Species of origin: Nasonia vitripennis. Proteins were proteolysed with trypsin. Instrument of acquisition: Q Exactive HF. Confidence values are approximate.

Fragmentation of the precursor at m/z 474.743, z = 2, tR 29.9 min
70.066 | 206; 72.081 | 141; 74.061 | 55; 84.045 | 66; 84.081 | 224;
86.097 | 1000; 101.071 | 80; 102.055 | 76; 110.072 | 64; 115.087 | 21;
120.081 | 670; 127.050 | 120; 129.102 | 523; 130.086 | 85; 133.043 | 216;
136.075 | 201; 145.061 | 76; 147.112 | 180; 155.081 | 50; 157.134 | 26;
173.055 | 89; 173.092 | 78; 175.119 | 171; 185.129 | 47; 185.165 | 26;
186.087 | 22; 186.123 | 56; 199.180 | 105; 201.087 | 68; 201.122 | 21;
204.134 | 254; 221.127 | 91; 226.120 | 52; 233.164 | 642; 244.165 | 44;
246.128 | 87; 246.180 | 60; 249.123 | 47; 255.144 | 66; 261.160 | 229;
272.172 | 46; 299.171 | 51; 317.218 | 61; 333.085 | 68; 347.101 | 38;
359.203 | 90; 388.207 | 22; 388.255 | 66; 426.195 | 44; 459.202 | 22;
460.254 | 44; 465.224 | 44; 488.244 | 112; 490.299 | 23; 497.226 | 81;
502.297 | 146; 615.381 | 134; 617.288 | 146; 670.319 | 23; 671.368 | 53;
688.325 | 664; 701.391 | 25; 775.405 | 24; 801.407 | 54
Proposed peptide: FLAEESPR
ID confidence: almost certain
Theoretical neutral mass: 947.4712 Da | Bonds covered: 7 of 7 | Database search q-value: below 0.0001 | Observed mass: 947.471 Da | Stretches of unproven order: none
Matched peaks:
70.066 | 206 [imm(P)]; 72.081 | 141 [?]; 74.061 | 55 [?]; 84.045 | 66 [imm(E-H2O)]; 84.081 | 224 [?];
86.097 | 1000 [imm(L/I)]; 101.071 | 80 [?]; 102.055 | 76 [imm(E)]; 110.072 | 64 [?]; 115.087 | 21 [?];
120.081 | 670 [imm(F)]; 127.050 | 120 [?]; 129.102 | 523 [?]; 130.086 | 85 [?]; 133.043 | 216 [?];
136.075 | 201 [?]; 145.061 | 76 [?]; 147.112 | 180 [?]; 155.081 | 50 [?]; 157.134 | 26 [int(LA-CO)];
173.055 | 89 [?]; 173.092 | 78 [int(AE-CO)]; 175.119 | 171 [y1]; 185.129 | 47 [int(LA)]; 185.165 | 26 [?];
186.087 | 22 [?]; 186.123 | 56 [?]; 199.180 | 105 [?]; 201.087 | 68 [int(AE)]; 201.122 | 21 [?];
204.134 | 254 [?]; 221.127 | 91 [?]; 226.120 | 52 [?]; 233.164 | 642 [a2]; 244.165 | 44 [?];
246.128 | 87 [?]; 246.180 | 60 [?]; 249.123 | 47 [?]; 255.144 | 66 [y2-NH3]; 261.160 | 229 [b2];
272.172 | 46 [y2]; 299.171 | 51 [?]; 317.218 | 61 [?]; 333.085 | 68 [?]; 347.101 | 38 [?];
359.203 | 90 [y3]; 388.207 | 22 [?]; 388.255 | 66 [?]; 426.195 | 44 [?]; 459.202 | 22 [?];
460.254 | 44 [?]; 465.224 | 44 [?]; 488.244 | 112 [y4]; 490.299 | 23 [?]; 497.226 | 81 [?];
502.297 | 146 [?]; 615.381 | 134 [?]; 617.288 | 146 [y5]; 670.319 | 23 [y6-H2O]; 671.368 | 53 [?];
688.325 | 664 [y6]; 701.391 | 25 [?]; 775.405 | 24 [?]; 801.407 | 54 [y7]